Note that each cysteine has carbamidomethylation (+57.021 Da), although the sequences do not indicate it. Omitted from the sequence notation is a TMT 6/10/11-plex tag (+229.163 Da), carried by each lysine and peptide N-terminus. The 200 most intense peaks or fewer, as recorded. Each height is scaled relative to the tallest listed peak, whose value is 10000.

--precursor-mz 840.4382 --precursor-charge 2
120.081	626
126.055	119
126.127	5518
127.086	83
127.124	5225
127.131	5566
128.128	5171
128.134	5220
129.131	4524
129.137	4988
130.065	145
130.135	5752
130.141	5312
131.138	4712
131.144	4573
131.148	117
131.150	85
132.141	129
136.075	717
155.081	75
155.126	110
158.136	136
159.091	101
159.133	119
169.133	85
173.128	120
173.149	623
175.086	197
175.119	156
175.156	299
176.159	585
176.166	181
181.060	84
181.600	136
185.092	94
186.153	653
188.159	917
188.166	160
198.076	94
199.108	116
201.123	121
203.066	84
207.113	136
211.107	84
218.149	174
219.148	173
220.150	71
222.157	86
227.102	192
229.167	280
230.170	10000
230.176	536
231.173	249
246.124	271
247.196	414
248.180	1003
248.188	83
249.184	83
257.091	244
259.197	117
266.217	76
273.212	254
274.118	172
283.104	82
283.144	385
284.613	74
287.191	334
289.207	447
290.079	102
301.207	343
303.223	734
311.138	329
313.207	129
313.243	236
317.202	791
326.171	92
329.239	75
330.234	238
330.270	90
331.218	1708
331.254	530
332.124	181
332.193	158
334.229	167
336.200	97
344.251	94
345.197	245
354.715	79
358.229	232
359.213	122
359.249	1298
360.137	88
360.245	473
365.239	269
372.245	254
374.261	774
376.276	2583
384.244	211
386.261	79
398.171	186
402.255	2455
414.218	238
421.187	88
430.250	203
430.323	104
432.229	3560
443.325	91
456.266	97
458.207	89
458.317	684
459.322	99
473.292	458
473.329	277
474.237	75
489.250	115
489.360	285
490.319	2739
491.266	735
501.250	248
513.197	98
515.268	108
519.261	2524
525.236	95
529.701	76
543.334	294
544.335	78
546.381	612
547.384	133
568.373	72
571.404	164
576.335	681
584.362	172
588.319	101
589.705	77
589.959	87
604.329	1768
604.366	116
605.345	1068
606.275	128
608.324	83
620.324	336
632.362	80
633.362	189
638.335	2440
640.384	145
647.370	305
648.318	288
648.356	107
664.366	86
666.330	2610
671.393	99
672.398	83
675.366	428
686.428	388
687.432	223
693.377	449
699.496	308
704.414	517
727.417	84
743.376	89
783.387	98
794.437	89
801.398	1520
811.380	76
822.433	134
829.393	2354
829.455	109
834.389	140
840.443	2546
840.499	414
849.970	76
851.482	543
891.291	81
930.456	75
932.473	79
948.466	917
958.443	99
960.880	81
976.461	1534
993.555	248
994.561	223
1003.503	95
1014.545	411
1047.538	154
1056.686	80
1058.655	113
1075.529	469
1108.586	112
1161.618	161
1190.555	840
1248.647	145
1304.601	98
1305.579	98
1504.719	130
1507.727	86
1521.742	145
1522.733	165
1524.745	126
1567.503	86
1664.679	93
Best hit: SDSFYFVDNK
ID confidence: very high
Molecular formula: C72[13C]8H116N14[15N]2O23
Theoretical neutral mass: 1678.8608 Da
Intensity explained: 75%
Bond coverage: 9 of 9
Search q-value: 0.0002
Order taken from the database: none
Fragment annotation: cleaved tag 230.170, reporter ion 130.135, reporter ion 127.131, reporter ion 126.127, reporter ion 130.141, reporter ion 127.124, reporter ion 128.134, reporter ion 128.128, reporter ion 129.137, reporter ion 131.138, reporter ion 131.144, reporter ion 129.131, b(2) 432.229, y(2) 490.319, b(4) 666.330, y(1) 376.276, parent++ 840.443, b(3) 519.261, a(4) 638.335, b(5) 829.393, b(6) 976.461, a(5) 801.398, y(1)-NH3 359.249, y(3) 605.345, a(6) 948.466, b(8) 1190.555, b(1) 317.202, a(3) 491.266, imm Y 136.075, imm F 120.081, y(5) 851.482, y(4) 704.414, b(7) 1075.529, y(2)-NH3 473.292, a(1) 289.207, y(6) 1014.545, b(4)-H2O 648.318, cleaved tag 13C 231.173, b(3)-H2O 501.250, b(2)-H2O 414.218, internal SFY 398.171, y(7) 1161.618, a(7) 1047.538, y(8) 1248.647, reporter ion 131.148, y(3)-NH3 588.319, b(6)-H2O 958.443, b(9) 1304.601, internal DSFY 513.197, internal YFVD 525.236, internal FYF 458.207, reporter ion 131.150, b(5)-H2O 811.380

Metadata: Sample: Rattus norvegicus. The sample: material: whole brain. For digestion, trypsin was used. Instrument and fragmentation method: Orbitrap Fusion, HCD.